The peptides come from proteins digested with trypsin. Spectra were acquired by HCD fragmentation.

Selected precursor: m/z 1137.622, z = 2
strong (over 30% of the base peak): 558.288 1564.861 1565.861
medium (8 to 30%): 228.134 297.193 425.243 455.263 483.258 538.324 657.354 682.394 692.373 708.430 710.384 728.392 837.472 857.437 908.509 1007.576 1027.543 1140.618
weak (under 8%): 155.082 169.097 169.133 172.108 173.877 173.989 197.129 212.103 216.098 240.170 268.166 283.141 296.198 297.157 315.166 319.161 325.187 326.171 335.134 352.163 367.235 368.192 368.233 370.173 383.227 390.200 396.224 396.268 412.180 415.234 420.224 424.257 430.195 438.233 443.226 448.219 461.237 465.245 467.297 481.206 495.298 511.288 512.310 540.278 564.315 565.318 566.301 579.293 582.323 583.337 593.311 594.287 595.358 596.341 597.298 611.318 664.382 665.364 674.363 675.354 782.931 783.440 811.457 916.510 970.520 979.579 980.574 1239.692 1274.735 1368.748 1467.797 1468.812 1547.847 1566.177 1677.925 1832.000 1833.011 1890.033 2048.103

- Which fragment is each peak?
  155.082 -> GP internal, 169.097 -> PA internal, 169.133 -> PV-CO internal, 197.129 -> PV internal, 212.103 -> GPG internal, 216.098 -> QS internal, 228.134 -> b2, 268.166 -> PGI internal, 283.141 -> AGPG internal, 297.157 -> b3-H2O, 315.166 -> b3, 319.161 -> y3, 325.187 -> GPGI internal, 326.171 -> PVE internal, 367.235 -> GIPV internal, 368.192 -> b4-H2O, 390.200 -> y4, 412.180 -> PAAGD internal, 443.226 -> b5, 461.237 -> y5, 538.324 -> PVEVL internal, 540.278 -> b6, 558.288 -> y6, 579.293 -> b7-H2O, 597.298 -> b7, 657.354 -> y7, 692.373 -> b8-H2O, 710.384 -> b8, 728.392 -> y8, 782.931 -> y16++, 857.437 -> y9, 916.510 -> y19++, 970.520 -> y10, 1027.543 -> y11, 1140.618 -> y12, 1239.692 -> y13, 1368.748 -> y14, 1467.797 -> y15, 1468.812 -> y15 isotope, 1547.847 -> y16-NH3, 1564.861 -> y16, 1565.861 -> y16 isotope, 1677.925 -> y17, 1832.000 -> y19, 1833.011 -> y19 isotope

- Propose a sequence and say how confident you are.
  VQSAGPGIPVEVLGLEAVPAAGDK (prob. 99%)

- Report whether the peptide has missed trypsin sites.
  Count: 0.

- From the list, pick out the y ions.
  y3, y4, y5, y6, y7, y8, y9, y10, y11, y12, y13, y14, y15, y16, y17 and y19.

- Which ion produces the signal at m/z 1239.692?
  The signal at m/z 1239.692 corresponds to y13, namely the last 13 residues (VLGLEAVPAAGDK), charge 1+.

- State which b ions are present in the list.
  b2, b3, b5, b6, b7 and b8.